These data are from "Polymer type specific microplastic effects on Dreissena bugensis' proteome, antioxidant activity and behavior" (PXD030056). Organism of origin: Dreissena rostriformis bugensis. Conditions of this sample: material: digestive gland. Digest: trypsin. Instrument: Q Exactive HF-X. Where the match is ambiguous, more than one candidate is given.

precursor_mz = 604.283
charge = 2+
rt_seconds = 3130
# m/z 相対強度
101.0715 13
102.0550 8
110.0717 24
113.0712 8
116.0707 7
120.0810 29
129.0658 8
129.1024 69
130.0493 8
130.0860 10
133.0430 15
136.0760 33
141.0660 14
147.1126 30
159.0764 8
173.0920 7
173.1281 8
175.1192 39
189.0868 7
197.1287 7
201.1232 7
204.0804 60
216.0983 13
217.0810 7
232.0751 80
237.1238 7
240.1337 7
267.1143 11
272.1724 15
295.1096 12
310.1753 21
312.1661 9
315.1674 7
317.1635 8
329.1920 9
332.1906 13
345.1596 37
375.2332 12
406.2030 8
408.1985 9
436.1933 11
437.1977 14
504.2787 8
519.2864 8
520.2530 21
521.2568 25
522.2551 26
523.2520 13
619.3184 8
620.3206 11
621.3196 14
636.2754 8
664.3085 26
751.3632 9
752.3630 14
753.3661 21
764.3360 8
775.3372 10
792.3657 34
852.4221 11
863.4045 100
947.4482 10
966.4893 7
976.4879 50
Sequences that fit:
1) C[+57.0215]AIAQC[+57.0215]ESLR	firm
Formula: C47H82N16O17S2
Explained intensity: 45%
Bond coverage: 7 of 9
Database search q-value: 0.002
Source protein: 40S ribosomal protein S3 (DPMN_117223, A0A9D4KPG3)
Position in protein: 97-106
Observed mass: 1206.551 Da
Specificity: one end was not made by the enzyme
Order not shown by the fragments: C1-A2, S8-L9
Assigned peaks:
  175.1192 y1
  375.2332 y3
  504.2787 y4
  664.3085 y5
  792.3657 y6
  863.4045 y7
  976.4879 y8
  232.0751 b2
  345.1596 b3
  775.3372 y6-NH3
  133.0430 a1
  204.0804 a2
  317.1635 a3
  173.1281 internal-SL-CO
  189.0868 internal-ES-CO
  201.1232 internal-SL
  217.0810 internal-ES
  101.0715 imm. Q
  102.0550 imm. E